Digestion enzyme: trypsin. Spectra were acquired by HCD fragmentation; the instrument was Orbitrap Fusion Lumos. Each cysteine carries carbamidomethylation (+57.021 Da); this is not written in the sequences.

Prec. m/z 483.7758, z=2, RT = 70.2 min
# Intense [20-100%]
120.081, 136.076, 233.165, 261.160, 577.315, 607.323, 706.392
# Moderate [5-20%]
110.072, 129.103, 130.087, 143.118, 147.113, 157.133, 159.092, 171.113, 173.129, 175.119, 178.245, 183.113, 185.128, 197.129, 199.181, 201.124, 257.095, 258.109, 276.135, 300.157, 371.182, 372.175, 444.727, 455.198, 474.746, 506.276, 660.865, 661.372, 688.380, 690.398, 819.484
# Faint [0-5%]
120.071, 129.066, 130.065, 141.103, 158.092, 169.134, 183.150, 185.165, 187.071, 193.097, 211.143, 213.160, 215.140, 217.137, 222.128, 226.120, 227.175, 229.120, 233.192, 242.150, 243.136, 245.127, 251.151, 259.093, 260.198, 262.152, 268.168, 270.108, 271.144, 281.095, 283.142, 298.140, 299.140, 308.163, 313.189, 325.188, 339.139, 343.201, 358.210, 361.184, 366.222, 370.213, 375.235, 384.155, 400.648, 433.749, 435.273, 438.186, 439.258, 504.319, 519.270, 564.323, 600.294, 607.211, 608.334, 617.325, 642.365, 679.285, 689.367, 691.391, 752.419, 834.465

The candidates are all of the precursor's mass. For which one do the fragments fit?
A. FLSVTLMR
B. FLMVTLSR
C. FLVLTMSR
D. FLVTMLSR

Choose D, FLVTMLSR. Series b and y, matched ions: 4 for A, 6 for B, 6 for C and 8 for D.

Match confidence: 99%
Peaks accounted for: immonium F 120.081, y1-NH3+ 158.092, int. VT-CO 173.129, y1+ 175.119, int. VT-H2O 183.113, int. LV-CO 185.165, int. VT 201.124, int. LV 213.160, a2+ 233.165, y2-NH3+ 245.127, b2+ 261.160, y2+ 262.152, y3-NH3+ 358.210, y3+ 375.235, y4+ 506.276, y5+ 607.323, y6-H2O+ 688.380, y6-NH3+ 689.367, y6+ 706.392, y7+ 819.484